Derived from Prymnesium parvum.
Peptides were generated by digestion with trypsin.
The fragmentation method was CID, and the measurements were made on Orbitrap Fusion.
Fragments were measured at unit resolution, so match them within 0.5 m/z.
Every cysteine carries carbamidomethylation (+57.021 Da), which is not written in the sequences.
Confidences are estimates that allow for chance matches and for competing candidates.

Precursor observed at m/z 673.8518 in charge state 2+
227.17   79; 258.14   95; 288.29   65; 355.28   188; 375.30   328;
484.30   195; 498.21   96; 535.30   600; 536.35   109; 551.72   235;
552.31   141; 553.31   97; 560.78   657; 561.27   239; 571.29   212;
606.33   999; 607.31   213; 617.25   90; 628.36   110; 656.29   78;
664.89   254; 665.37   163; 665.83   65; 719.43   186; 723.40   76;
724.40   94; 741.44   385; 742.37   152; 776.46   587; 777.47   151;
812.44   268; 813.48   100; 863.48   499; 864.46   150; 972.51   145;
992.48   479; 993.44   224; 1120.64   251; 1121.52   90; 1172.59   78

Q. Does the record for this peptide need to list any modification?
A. The answer is no.

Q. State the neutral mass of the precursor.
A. The neutral mass is 1345.689 Da, from (m/z − 1.00728) × 2.

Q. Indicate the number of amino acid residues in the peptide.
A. 12 residues.

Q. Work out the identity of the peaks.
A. y2 (288.29); y3 (375.30); y4 (535.30); y5 (606.33); y6 (719.43); y7 (776.46); y8 (863.48); y9 (992.48); y10 (1120.64); y10++ (560.78); y11++ (617.25); b2 (227.17); b3 (355.28); b4 (484.30); b5 (571.29); b6 (628.36); b7 (741.44); b8 (812.44); b9 (972.51); b11 (1172.59); b7-H2O (723.40); b7-NH3 (724.40); precursor-H2O++ (664.89); y4 isotope (536.35); y5 isotope (607.31); b7 isotope (742.37); y7 isotope (777.47); b8 isotope (813.48); y8 isotope (864.46); y9 isotope (993.44); y10 isotope (1121.52)

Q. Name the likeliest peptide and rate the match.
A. ILQESGIACSLR
Est. probability: 0.99

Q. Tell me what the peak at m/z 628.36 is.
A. m/z 628.36 is identified as b6, representing the first 6 residues (ILQESG), charge 1+.

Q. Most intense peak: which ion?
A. The m/z 606.33 peak is y5, meaning the last 5 residues (ACSLR), charge 1+.